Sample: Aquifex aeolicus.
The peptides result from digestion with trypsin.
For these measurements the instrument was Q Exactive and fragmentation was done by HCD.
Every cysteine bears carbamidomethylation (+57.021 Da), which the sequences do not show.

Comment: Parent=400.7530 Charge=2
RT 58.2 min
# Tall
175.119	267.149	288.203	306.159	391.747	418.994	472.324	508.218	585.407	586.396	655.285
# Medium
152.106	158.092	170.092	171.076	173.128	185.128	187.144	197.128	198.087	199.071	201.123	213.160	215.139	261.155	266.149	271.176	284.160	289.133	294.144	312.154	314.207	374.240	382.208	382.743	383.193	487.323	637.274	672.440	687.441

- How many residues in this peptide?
  7 residues in total.

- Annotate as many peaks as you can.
  175.119 y1 +R | 288.203 y2 +L | 472.324 y4 +AI | 585.407 y5 +I | 672.440 y6 +S | 158.092 y1-NH3 | 271.176 y2-NH3 | 198.087 b2-H2O | 199.071 b2-NH3 | 312.154 b3-NH3 | 382.208 b4-H2O | 383.193 b4-NH3 | 391.747 precursor-H2O++ | 173.128 int SI-CO | 185.128 int IA | 201.123 int SI

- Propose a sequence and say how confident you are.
  QSIAILR
Estimated probability: 0.99

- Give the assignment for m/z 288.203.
  m/z 288.203 is assigned as y2, that is, the last 2 residues (LR), charge 1+.

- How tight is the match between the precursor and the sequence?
  m/z (calc) = 400.7531; error = -0.2 ppm.